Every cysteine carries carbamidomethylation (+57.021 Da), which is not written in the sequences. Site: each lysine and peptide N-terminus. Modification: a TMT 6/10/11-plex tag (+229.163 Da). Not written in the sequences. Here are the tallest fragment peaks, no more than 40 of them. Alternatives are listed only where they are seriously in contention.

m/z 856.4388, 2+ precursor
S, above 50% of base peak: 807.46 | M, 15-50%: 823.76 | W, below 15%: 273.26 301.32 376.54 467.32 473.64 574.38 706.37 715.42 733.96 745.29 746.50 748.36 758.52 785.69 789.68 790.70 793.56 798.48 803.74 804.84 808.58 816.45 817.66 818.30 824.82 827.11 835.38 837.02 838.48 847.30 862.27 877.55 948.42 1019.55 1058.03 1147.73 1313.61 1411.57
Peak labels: 1411.57 y11+ | 1313.61 y11-H3PO4+ | 467.32 b3-H3PO4+ | 818.30 b6-NH3+ | 807.46 precursor-H3PO4++ | 847.30 precursor-H2O++
Possible sequences:
1. APS[Phospho]QAAESSPTK (prob. 99%)
Precursor error: +2.1 ppm
Intensity explained: 57%
Cleavages seen: 1 of 11
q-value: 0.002
Protein's organism: Mus musculus
Precursor neutral mass: 1710.863 Da
Order not shown by the fragments: P2-K12

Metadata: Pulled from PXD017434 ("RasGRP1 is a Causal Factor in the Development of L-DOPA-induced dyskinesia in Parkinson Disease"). Sample source (organism): Mus musculus. Conditions of this sample: material: striatum; treatment: L-DOPA; extract: phosphopeptide enrichment (Fe-NTA). The proteins underwent trypsin digestion. MS instrument: Orbitrap Fusion | fragmentation: CID. Expect fragment mass errors of up to 0.5 m/z.